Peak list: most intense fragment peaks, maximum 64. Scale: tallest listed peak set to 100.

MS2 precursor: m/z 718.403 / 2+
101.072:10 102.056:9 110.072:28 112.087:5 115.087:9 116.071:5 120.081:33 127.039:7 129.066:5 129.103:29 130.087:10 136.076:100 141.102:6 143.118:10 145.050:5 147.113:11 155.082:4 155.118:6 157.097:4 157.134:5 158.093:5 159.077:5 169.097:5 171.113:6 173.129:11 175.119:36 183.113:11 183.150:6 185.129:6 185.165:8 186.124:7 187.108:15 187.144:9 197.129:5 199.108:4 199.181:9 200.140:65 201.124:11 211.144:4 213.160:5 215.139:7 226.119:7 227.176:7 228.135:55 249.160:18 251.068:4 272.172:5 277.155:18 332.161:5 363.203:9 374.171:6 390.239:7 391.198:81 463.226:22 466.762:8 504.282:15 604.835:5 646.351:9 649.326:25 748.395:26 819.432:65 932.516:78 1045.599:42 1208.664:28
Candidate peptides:
1. NLYIIAVK(+58.01)GSGSR | favoured, 75%
Ion assignments: [(136.076, "immonium Y"), (391.198, "b3"), (932.516, "y9"), (819.432, "y8"), (200.140, "a2"), (228.135, "b2"), (1045.599, "y10"), (175.119, "y1"), (1208.664, "y11"), (748.395, "y7"), (649.326, "y6"), (463.226, "y5"), (277.155, "internal LY"), (249.160, "internal LY-CO"), (504.282, "b4"), (143.118, "internal AV-CO"), (199.181, "internal II-CO"), (363.203, "a3"), (466.762, "y9(2+)"), (227.176, "internal II"), (390.239, "internal LYI"), (374.171, "b3-NH3"), (171.113, "internal AV"), (185.129, "internal IA"), (157.134, "internal IA-CO"), (604.835, "y11(2+)"), (112.087, "immonium R-NH3"), (158.093, "y1-NH3")]

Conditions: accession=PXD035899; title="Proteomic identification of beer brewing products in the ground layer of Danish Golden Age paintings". Recorded for this sample: material: painting ground layer (canvas). enzyme=trypsin. The peptide ions were fragmented by HCD; the mass spectrometer was Q Exactive HF.